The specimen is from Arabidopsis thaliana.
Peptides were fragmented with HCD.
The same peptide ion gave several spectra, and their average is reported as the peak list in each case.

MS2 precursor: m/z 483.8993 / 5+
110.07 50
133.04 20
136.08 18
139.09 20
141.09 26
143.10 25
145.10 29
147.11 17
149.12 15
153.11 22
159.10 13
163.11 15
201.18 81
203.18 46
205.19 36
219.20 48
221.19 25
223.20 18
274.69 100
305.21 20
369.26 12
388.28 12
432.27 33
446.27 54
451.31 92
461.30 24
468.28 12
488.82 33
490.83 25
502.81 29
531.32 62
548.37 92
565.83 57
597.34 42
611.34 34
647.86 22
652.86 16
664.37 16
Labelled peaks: y2++ at 274.69 | y1+ at 451.31 | y2+ at 548.37 | b7++ at 531.32 | b5++ at 446.27 | b8++ at 611.34 | b6++ at 502.81 | y3++ at 490.83 | intact tag at 305.21 | imm C(cam) at 133.04 | imm Y at 136.08 | b9-H2O++ at 652.86 | b3-NH3+ at 664.37 | b1+ at 468.28
Best match: (+304.21)-YGRPLLGC(+57.02)TIK(+304.21)PK(+304.21), very high
Molecular formula: C89[13C]21H187N28[15N]3O26S; Theoretical neutral mass: 2414.4600 Da; Matched intensity: 45%; Organism: Arabidopsis thaliana